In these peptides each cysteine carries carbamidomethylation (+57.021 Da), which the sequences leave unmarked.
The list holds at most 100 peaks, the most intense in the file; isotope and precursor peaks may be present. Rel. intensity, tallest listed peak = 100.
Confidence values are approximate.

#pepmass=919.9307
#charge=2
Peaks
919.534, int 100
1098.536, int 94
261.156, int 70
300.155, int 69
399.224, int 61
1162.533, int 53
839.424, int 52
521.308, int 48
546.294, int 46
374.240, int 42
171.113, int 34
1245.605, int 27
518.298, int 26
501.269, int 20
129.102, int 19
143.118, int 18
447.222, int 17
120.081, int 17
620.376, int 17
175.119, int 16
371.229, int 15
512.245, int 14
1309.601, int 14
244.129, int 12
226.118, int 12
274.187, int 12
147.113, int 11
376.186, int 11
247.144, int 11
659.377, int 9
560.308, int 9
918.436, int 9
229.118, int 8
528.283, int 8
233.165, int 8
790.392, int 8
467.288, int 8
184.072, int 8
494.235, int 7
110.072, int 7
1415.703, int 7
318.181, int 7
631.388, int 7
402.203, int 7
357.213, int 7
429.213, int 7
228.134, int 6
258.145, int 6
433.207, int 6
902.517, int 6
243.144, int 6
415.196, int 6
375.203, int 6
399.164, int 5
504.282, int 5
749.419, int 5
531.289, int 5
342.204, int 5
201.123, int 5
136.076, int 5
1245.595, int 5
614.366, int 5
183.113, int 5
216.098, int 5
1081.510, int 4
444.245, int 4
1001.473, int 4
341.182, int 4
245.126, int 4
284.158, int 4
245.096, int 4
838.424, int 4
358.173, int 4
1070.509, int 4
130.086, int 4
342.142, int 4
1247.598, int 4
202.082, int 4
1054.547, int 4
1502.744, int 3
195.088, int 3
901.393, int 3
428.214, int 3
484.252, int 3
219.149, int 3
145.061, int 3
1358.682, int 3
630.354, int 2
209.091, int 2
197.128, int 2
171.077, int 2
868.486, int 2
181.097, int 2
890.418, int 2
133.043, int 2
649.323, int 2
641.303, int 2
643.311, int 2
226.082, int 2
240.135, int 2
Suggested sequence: GSGASGLFPM(ox)QCVQEVR
Confidence: 90%
Formula: C76H123N23O26S2 | Error: +0.9 ppm | Bonds covered: 9 of 16 | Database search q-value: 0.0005 | Precursor neutral mass: 1837.847 Da | Residues the ladder does not order: G1-S2, A4-L7, P9-Q11, Q14-E15
Explained peaks:
* 175.119 = y1
* 274.187 = y2
* 531.289 = y4
* 630.354 = y5
* 790.392 = y6
* 1162.533 = y9
* 1309.601 = y10
* 145.061 = b2
* 202.082 = b3
* 1098.536 = y9-64
* 1245.605 = y10-64
* 1358.682 = y11-64
* 1415.703 = y12-64
* 1502.744 = y13-64
* 184.072 = b3-18
* 342.142 = b5-18
* 399.164 = b6-18
* 512.245 = b7-18
* 120.081 = imm. F
* 133.043 = imm. C(cam)

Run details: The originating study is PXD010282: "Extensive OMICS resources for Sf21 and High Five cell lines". Species listed for the study: Spodoptera frugiperda and Trichoplusia ni. Recorded for this sample: strain: Sf21; material: cells; extract: tryptic peptides, high pH reversed-phase prefractionated; method: MaxQuant Andromeda peak list, HCD FTMS. The proteins were cleaved with trypsin. Note that fragments of known charge are reported as if singly charged.